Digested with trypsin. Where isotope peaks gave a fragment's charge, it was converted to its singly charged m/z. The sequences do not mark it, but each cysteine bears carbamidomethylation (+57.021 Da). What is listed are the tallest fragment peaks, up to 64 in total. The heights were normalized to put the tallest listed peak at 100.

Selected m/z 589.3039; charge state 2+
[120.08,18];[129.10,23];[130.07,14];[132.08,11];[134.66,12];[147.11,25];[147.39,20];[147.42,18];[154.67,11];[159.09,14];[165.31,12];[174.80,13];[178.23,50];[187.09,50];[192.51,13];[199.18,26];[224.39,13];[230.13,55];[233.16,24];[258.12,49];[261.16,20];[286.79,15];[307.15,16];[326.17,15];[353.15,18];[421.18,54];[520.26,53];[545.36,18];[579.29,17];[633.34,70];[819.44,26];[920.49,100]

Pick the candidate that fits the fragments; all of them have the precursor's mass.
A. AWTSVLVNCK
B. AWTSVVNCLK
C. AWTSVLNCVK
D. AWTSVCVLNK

The answer is AWTSVLVNCK, option A. Matches (b and y ions) = 8 for A, 5 for B, 6 for C and 6 for D.

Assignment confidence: almost certain
Peaks accounted for: y8+ (920.49), y5+ (633.34), a2+ (230.13), y3+ (421.18), y4+ (520.26), b2+ (258.12), y7+ (819.44), y1+ (147.11), y1-H2O+ (129.10), y2+ (307.15), W immonium (159.09)